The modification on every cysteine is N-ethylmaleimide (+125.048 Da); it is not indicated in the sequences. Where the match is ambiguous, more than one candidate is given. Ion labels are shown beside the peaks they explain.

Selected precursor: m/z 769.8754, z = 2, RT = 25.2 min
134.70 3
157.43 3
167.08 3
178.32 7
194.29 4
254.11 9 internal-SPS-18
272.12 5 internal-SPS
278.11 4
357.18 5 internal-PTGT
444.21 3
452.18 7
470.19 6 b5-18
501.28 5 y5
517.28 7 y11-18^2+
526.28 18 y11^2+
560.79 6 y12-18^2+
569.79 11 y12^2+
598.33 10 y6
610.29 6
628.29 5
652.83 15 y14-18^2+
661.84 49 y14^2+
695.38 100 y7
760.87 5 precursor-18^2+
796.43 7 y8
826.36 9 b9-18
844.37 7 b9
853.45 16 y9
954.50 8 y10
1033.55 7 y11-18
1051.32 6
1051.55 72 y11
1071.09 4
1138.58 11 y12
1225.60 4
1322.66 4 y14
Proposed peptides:
  ESPSSPTGTPPPGATR [almost certain]
Elemental formula: C64H103N19O25 | Matched intensity: 87% | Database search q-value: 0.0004

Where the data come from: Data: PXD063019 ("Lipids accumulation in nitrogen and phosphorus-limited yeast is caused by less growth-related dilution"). Species in the dataset: Yarrowia lipolytica and Rhodotorula toruloides. Recorded for this sample: strain: IFO0880; material: cells; method: label-free data-dependent acquisition, Orbitrap Fusion Lumos. The digesting enzyme was trypsin. Ions fragmented via HCD.